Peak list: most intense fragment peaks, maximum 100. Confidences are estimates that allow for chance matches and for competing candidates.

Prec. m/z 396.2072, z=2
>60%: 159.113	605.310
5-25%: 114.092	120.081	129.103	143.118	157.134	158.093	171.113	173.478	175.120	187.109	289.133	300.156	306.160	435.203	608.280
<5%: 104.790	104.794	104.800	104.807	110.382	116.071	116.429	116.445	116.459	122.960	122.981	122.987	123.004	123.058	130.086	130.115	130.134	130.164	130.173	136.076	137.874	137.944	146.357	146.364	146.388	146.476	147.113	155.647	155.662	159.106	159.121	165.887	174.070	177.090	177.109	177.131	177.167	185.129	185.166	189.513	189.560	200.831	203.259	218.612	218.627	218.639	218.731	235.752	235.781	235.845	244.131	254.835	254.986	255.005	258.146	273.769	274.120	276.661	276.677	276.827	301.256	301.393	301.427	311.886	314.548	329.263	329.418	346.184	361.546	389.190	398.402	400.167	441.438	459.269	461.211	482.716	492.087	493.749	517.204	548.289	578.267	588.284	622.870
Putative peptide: SVGLEMR
Chance of being right: 0.98
Mods: none
Elemental formula: C32H58N10O11S
Theoretical neutral mass: 790.4007 Da
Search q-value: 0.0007
Source protein: Outer membrane protein assembly factor BamA (bamA, Q729H8)
Observed mass: 790.400 Da
Residues the ladder does not order: S1-V2
Fragment annotation: 143.118 = internal GL-CO, 158.093 = y1-NH3, 159.113 = a2, 171.113 = internal GL, 175.120 = y1, 187.109 = b2, 244.131 = b3, 289.133 = y2-NH3, 300.156 = internal GLE, 306.160 = y2, 435.203 = y3, 548.289 = y4, 588.284 = y5-NH3, 605.310 = y5

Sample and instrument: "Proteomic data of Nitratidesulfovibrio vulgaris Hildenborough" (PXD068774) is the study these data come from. Sample from Nitratidesulfovibrio vulgaris str. Hildenborough. Experimental condition: strain: Hildenborough DSM 644; material: whole cell pellet; treatment: no sulfamethoxazole; dose: 0 µM; medium: hydrogen, acetate, sulfate; time: day 31, late stationary phase; extract: tryptic digest of crude extract. The enzyme used for digestion was trypsin. Fragment spectra were generated by HCD and measured on Orbitrap Fusion.